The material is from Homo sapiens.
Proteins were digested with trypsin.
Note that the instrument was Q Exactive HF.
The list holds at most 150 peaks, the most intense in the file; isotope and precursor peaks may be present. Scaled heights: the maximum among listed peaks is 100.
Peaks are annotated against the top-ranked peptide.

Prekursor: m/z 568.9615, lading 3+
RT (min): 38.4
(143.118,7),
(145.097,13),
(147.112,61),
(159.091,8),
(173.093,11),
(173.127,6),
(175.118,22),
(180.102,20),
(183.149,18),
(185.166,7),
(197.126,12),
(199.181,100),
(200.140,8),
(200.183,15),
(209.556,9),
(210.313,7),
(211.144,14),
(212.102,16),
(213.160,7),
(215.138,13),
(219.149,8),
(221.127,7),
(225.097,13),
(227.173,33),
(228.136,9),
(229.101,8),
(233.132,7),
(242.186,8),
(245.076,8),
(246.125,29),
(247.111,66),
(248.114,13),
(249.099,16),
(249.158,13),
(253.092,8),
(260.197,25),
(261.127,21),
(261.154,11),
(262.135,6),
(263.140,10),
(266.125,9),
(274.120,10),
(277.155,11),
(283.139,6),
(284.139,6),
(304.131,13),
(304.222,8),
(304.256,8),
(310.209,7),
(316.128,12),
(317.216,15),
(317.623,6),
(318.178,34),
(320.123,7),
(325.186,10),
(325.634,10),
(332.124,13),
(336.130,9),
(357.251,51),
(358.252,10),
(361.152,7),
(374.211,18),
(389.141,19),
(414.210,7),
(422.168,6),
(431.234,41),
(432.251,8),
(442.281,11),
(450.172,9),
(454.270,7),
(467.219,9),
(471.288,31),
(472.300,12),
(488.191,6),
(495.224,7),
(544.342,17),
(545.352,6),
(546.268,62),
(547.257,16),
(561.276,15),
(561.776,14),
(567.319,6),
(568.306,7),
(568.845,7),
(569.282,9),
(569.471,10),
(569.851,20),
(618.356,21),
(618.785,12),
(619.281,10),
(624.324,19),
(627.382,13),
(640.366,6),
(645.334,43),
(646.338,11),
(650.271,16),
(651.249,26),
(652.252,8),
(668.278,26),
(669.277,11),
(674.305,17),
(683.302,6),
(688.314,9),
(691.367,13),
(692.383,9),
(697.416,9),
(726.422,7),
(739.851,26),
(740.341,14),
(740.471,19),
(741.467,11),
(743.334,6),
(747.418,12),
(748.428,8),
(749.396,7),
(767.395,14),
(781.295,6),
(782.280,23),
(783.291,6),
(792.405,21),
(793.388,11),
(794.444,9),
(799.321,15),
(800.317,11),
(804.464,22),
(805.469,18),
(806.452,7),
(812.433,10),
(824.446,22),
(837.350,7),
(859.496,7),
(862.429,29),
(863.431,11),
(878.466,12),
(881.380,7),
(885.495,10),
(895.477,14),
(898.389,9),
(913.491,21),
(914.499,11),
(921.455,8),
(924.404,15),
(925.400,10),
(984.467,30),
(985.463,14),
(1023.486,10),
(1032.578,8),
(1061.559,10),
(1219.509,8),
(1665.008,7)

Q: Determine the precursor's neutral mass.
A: Computed: 1703.863 Da. Method: (m/z − 1.00728) × 3.

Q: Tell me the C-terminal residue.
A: K = lysine.

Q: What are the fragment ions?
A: 147.112 [y1], 199.181 [a2], 200.183 [a2 isotope], 227.173 [b2], 242.186 [y2-H2O], 260.197 [y2], 317.216 [y3], 361.152 [int(C(cam)SL)], 561.276 [y10++], 561.776 [y10++ isotope], 567.319 [y5], 618.785 [y11++], 619.281 [y11++ isotope], 624.324 [y6], 674.305 [y12-H2O++], 683.302 [y12++], 739.851 [y13++], 806.452 [y8-H2O], 824.446 [y8], 984.467 [y9], 985.463 [y9 isotope]

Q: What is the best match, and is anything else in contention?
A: LLIEDHC(cam)SLGSYGLK
Confidence: very strong

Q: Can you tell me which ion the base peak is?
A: The peak at m/z 199.181 belongs to a2, i.e. the first 2 residues (LL), charge 1+, minus CO.